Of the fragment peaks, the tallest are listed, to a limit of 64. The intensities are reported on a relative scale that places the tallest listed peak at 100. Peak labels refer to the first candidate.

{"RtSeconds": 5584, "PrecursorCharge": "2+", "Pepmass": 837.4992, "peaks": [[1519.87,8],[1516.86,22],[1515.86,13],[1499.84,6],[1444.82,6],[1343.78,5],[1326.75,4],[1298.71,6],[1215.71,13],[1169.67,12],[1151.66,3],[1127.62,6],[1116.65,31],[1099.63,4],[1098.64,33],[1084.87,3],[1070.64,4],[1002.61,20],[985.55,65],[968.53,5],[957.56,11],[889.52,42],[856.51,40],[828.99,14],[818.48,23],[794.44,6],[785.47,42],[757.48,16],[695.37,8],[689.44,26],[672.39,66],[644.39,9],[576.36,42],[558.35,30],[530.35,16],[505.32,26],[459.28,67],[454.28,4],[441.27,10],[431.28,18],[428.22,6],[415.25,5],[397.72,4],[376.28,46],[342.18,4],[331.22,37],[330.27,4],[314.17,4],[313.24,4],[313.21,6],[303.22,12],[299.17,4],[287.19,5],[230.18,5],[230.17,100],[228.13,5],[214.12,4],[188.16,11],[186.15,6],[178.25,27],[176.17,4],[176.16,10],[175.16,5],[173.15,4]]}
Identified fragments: 230.17 cleaved tag; 459.28 b2; 672.39 b4; 985.55 b7; 376.28 y1; 576.36 y3; 889.52 y6; 785.47 b5; 856.51 b6; 331.22 b1; 1098.64 b8; 1116.65 y8; 558.35 b3; 505.32 y2; 689.44 y4; 818.48 y5; 1002.61 y7; 431.28 a2; 757.48 a5; 530.35 a3; 828.99 precursor-NH3 2+; 1215.71 y9; 1169.67 b9; 303.22 a1; 957.56 a7; 441.27 b2-H2O; 644.39 a4; 428.22 internal NLAE; 1298.71 b10; 228.13 internal QV; 1343.78 y10; 968.53 b7-NH3; 1099.63 y8-NH3; 1070.64 a8; 1326.75 y10-NH3; 214.12 internal VN; 299.17 internal NLA; 314.17 internal LAE; 342.18 internal QVN; 1151.66 b9-H2O
Candidate: [TMT6plex]-TQVNLAELAEK[TMT6plex]
Estimated confidence: very high
Could also be: none in contention
Chemical formula: C68[13C]8H130N16[15N]2O23
Bond coverage: 10 of 10
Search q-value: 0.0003
Order not shown by the fragments: none

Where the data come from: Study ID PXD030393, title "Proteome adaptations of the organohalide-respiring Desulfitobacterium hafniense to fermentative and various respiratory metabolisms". The material is from Desulfitobacterium hafniense DCB-2. Recorded for this sample: strain: DCB-2; material: cells; extract: OFF-Gel peptide fraction; fraction: 03. The protease here was trypsin. Acquisition: HCD on Orbitrap Fusion Lumos.